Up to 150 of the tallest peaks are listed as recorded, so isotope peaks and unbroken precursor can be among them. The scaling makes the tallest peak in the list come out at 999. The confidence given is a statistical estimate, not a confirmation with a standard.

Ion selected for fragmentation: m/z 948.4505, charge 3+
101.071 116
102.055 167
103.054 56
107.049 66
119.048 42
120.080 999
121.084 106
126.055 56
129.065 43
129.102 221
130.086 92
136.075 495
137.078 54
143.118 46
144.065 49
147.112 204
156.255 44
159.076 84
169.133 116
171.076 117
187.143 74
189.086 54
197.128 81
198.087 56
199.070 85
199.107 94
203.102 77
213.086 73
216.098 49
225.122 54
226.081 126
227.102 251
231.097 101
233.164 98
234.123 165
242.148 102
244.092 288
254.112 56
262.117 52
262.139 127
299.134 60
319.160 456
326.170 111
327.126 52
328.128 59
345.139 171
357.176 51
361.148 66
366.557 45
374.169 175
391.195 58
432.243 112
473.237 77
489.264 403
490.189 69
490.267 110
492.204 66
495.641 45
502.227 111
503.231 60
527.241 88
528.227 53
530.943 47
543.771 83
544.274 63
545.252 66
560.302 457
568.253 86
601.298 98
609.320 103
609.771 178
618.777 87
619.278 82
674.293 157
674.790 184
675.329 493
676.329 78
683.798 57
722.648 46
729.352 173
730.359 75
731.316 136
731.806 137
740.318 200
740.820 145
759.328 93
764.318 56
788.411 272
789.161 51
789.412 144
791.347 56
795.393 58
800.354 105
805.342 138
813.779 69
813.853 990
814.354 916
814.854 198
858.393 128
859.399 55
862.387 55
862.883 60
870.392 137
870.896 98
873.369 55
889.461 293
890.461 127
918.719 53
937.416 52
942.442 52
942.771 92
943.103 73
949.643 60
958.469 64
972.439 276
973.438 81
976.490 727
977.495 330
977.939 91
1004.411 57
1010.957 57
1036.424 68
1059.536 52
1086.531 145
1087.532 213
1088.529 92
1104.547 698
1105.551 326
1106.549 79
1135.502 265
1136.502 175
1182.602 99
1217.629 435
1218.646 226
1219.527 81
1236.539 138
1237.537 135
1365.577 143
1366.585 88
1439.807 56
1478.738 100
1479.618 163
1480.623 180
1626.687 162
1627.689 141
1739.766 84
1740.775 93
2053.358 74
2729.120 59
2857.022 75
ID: VPEFQQENYTENFIQSTLDAGLGDK [0.90]; PVEFQQENYTENFIQSTLDAGLGDK [0.10]
These differ by one swap of neighbours.
Mods: none
Molecular formula: C125H187N31O45
Matched intensity: 68%
Backbone bonds with an ion: 23 of 24
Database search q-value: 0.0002
Measured neutral mass: 2842.330 Da
Assigned peaks (best match): [(101.07, "Imm-Q"), (102.06, "Imm-E"), (120.08, "Imm-F"), (121.08, "Imm-F isotope"), (129.07, "int AG"), (129.10, "y1-H2O"), (130.09, "y1-NH3"), (136.08, "Imm-Y"), (137.08, "Imm-Y isotope"), (147.11, "y1"), (169.13, "a2"), (171.08, "int ST-H2O"), (189.09, "int ST"), (197.13, "b2"), (198.09, "int QS-H2O"), (199.11, "int PE-CO"), (203.10, "int TE-CO"), (213.09, "int TE-H2O"), (216.10, "int QS"), (226.08, "int EN-H2O"), (227.10, "int PE"), (231.10, "int TE"), (234.12, "int NF-CO"), (242.15, "int IQ"), (244.09, "int EN"), (262.12, "int NF"), (262.14, "y2"), (319.16, "y3"), (326.17, "b3"), (327.13, "int TEN-H2O"), (345.14, "int TEN"), (357.18, "int LDAG"), (374.17, "int PEF"), (432.24, "y4"), (473.24, "b4"), (489.26, "y5"), (490.27, "y5 isotope"), (492.20, "int TENF"), (502.23, "int PEFQ"), (503.23, "int PEFQ isotope"), (543.77, "y11-H2O^2+"), (544.27, "y11-H2O^2+ isotope"), (560.30, "y6"), (601.30, "b5"), (609.32, "y12^2+"), (675.33, "y7"), (676.33, "y7 isotope"), (729.35, "b6"), (730.36, "b6 isotope"), (759.33, "int PEFQQE"), (788.41, "y8"), (789.41, "y8 isotope"), (795.39, "y15-H2O^2+"), (858.39, "b7"), (859.40, "b7 isotope"), (889.46, "y9"), (890.46, "y9 isotope"), (942.44, "precursor-H2O^3+"), (942.77, "precursor-H2O^3+ isotope"), (943.10, "precursor-H2O^3+ 2nd isotope"), (958.47, "y10-H2O"), (972.44, "b8"), (973.44, "b8 isotope"), (976.49, "y10"), (977.50, "y10 isotope"), (1086.53, "y11-H2O"), (1087.53, "y11-NH3"), (1088.53, "y11-NH3 isotope"), (1104.55, "y11"), (1105.55, "y11 isotope"), (1106.55, "y11 2nd isotope"), (1135.50, "b9"), (1136.50, "b9 isotope"), (1217.63, "y12"), (1219.53, "b10-NH3"), (1236.54, "b10"), (1237.54, "b10 isotope"), (1365.58, "b11"), (1366.59, "b11 isotope"), (1478.74, "y14"), (1479.62, "b12"), (1480.62, "b12 isotope"), (1626.69, "b13"), (1627.69, "b13 isotope"), (1739.77, "b14"), (1740.78, "b14 isotope")]

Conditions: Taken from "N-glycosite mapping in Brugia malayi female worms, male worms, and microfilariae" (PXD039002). Sampled organism(s): Brugia malayi. Recorded for this sample: material: whole worms; time: adult male; treatment: PNGase F deglycosylation in 18O water; extract: total tryptic peptides (no enrichment). The protease here was trypsin. Instrument: Q Exactive.